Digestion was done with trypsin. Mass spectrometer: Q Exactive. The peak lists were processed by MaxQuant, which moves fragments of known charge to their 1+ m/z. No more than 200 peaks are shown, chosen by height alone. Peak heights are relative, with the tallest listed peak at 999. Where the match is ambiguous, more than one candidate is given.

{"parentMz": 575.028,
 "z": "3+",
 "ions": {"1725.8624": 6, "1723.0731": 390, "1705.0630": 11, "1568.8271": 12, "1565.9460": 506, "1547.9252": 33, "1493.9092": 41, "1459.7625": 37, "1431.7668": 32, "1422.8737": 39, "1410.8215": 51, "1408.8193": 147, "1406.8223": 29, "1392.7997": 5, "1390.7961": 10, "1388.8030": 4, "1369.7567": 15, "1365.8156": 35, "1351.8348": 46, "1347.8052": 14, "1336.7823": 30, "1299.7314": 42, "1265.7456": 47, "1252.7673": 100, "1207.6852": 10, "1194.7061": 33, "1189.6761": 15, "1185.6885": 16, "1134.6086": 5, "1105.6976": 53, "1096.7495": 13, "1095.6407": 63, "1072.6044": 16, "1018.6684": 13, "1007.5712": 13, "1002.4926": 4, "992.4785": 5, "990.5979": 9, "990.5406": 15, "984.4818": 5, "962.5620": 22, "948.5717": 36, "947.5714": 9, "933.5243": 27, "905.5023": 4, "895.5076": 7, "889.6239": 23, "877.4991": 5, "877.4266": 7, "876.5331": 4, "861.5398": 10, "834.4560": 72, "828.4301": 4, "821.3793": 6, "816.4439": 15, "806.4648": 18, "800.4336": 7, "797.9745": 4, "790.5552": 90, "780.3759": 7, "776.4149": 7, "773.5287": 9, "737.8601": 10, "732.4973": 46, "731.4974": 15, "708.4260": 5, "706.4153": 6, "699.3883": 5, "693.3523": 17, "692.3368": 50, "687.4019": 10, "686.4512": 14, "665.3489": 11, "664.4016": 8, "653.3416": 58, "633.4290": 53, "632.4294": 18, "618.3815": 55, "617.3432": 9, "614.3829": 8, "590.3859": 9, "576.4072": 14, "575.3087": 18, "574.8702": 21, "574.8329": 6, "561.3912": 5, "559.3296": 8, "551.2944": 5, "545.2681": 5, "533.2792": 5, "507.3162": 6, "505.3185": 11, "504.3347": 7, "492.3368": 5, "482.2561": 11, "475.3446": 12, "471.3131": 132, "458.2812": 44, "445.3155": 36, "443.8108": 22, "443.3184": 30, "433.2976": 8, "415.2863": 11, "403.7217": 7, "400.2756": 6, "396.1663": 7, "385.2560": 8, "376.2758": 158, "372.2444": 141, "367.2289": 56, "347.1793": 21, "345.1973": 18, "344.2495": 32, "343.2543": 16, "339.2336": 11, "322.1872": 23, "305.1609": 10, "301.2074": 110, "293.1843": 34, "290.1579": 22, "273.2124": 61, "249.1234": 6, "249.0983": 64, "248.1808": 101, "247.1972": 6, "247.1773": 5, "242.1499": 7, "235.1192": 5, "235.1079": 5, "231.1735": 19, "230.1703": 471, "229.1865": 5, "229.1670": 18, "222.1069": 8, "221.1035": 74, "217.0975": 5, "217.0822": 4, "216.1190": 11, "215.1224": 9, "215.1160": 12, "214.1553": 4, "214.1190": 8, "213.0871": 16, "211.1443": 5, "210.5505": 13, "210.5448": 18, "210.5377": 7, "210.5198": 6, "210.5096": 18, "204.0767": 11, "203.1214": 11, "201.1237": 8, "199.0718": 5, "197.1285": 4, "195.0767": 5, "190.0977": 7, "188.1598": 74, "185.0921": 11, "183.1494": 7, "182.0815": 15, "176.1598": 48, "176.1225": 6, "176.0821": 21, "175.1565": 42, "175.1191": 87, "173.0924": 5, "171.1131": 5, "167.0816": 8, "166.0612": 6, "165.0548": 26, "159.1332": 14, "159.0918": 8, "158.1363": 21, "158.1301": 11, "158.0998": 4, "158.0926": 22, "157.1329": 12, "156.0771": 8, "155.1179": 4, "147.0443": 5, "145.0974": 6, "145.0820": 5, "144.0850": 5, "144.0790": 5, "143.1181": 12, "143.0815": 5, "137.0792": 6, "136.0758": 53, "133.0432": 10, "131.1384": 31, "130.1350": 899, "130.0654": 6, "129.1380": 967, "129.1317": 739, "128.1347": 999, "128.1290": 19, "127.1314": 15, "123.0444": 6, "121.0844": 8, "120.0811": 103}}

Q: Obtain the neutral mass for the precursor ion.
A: Applying (m/z − 1.00728) × 3 yields 1722.062 Da.

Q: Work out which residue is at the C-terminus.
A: That is lysine (K).

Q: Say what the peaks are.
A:
reporter ion: 128.1347
reporter ion: 129.1380
reporter ion: 130.1350
reporter ion: 129.1317
tag ion: 230.1703
prec: 1723.0731
y1: 376.2758
b2: 372.2444
b3: 471.3131
b1: 301.2074
imm F: 120.0811
y7: 1252.7673
y3: 790.5552
b6: 834.4560
a1: 273.2124
b4: 618.3815
y6: 1105.6976
y8: 1351.8348
y9: 1422.8737
y4 2+: 445.3155
a2: 344.2495
reporter ion: 131.1384
a3: 443.3184
b7: 933.5243
y4: 889.6239
tag ion isotope: 231.1735
reporter ion: 128.1290
a6: 806.4648
b6-H2O: 816.4439
reporter ion: 127.1314
b8: 990.5406
b9: 1347.8052
y5: 1018.6684
b5-H2O: 687.4019
y3-NH3: 773.5287
a4: 590.3859
imm F isotope: 121.0844

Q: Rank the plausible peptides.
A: (tmt)-AAVFSEVGK(tmt)K(tmt)
Confidence: 99%